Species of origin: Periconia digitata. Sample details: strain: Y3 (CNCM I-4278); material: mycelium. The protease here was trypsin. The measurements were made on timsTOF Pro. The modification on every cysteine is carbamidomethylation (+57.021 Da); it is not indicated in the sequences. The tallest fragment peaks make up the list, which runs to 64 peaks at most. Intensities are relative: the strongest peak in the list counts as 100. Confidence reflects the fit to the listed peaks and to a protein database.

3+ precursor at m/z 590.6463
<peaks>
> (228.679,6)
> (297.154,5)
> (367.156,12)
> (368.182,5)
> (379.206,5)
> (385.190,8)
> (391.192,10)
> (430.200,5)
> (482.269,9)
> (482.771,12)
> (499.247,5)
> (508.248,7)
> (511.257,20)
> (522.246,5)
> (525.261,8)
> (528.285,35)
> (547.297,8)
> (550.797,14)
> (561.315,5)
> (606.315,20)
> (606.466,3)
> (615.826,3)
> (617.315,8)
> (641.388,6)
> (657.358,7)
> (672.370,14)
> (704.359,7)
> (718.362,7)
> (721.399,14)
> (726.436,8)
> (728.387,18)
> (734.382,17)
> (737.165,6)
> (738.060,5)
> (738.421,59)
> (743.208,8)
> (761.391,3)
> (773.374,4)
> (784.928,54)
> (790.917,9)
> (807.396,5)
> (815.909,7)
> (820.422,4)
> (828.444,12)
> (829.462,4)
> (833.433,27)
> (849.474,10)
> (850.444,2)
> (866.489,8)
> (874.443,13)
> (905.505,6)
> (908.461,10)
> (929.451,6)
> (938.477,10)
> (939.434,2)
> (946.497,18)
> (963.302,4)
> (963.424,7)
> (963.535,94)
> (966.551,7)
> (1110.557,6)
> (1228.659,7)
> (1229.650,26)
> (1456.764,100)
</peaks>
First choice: NSLNLQHPQPLPGQAR
How sure: secure
Mods: none
Precursor mass error: -9.1 ppm
Explained intensity: 48%
Backbone bonds with an ion: 9 of 15
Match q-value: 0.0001
Source protein: Uncharacterized protein (PDIGIT_LOCUS15512, A0A9W4XZE3)
Residues: 1476-1491
Protein's organism: Periconia digitata
Peaks accounted for: 963.535 [y9]; 738.421 [y7]; 784.928 [y14^2]; 528.285 [y5]; 511.257 [y5-NH3]; 606.315 [y11-NH3^2]; 946.497 [y9-NH3]; 728.387 [y13^2]; 721.399 [y7-NH3]; 550.797 [y10^2]; 828.444 [y15^2]; 482.269 [y9^2]; 525.261 [b5-NH3]; 866.489 [y8]; 1228.659 [y11]; 508.248 [b9-NH3^2]; 297.154 [b3-H2O]; 807.396 [b7]; 379.206 [internal LQH]